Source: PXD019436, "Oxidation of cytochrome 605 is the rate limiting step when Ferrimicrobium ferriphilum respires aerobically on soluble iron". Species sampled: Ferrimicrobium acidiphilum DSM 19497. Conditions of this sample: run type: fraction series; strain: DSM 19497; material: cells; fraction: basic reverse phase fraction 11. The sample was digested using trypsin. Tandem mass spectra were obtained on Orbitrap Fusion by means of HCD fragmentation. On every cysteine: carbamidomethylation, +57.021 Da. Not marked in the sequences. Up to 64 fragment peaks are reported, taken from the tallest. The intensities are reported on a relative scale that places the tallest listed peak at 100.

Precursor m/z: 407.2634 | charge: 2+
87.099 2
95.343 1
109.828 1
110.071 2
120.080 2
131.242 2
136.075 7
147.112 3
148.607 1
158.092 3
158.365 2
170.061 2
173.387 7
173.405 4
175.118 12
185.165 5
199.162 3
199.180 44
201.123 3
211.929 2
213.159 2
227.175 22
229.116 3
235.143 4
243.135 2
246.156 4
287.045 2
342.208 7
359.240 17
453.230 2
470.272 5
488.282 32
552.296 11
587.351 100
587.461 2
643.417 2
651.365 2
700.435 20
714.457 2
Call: LLVELAR (prob. 99%)
Mods: none | Elemental formula: C37H68N10O10 | Theoretical neutral mass: 812.5120 Da | Precursor mass error: +0.3 ppm | Matched intensity: 77% | Bonds covered: 6 of 6 | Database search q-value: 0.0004 | Precursor neutral mass: 812.512 Da | Order not shown by the fragments: none
Fragment ions: 158.092 -> y1-17 | 175.118 -> y1 | 185.165 -> int. LV-28 | 199.180 -> a2 | 213.159 -> int. LV | 227.175 -> b2 | 243.135 -> int. EL | 246.156 -> y2 | 359.240 -> y3 | 470.272 -> y4-18 | 488.282 -> y4 | 587.351 -> y5 | 700.435 -> y6